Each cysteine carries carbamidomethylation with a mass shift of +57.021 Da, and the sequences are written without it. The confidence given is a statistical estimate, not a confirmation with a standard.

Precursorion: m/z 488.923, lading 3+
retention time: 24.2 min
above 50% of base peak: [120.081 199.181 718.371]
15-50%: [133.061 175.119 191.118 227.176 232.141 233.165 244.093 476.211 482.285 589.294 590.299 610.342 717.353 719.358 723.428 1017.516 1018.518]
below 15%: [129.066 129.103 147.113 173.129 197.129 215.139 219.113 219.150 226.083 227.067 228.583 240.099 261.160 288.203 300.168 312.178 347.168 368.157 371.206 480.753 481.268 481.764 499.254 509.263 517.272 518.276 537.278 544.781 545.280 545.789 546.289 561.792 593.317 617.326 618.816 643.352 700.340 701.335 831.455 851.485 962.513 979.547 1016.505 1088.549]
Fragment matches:
- 175.119: y1+
- 226.083: b2-H2O+
- 227.067: b2-NH3+
- 244.093: b2+
- 312.178: y2+
- 481.764: y8-NH3++
- 482.285: y4+
- 499.254: int(QLEQ)
- 545.789: y9-H2O++
- 546.289: y9-NH3++
- 593.317: y5-NH3+
- 610.342: y5+
- 723.428: y6+
- 851.485: y7+
- 962.513: y8-NH3+
- 979.547: y8+
Proposed peptide: DQLEQQLQGLHR
ID confidence: 99%
Monoisotopic mass: 1463.7481 Da; Protein match: Centrosome-associated protein CEP250 (CEP250, Q9BV73); Taxon: Homo sapiens; Neutral mass: 1463.747 Da; Residues whose order the peaks leave open: D1-Q2, L3-E4, G9-L10

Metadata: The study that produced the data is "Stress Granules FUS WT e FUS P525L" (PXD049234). This sample is of Homo sapiens origin. Sample details: material: stress granule immunoprecipitate; genotype: FUS wild type; treatment: anti-GFP pull-down (GFP-G3BP1); stress: sodium arsenite 0.5 mM. Enzyme: trypsin. Note that the data were acquired on Orbitrap Exploris 480 with HCD fragmentation.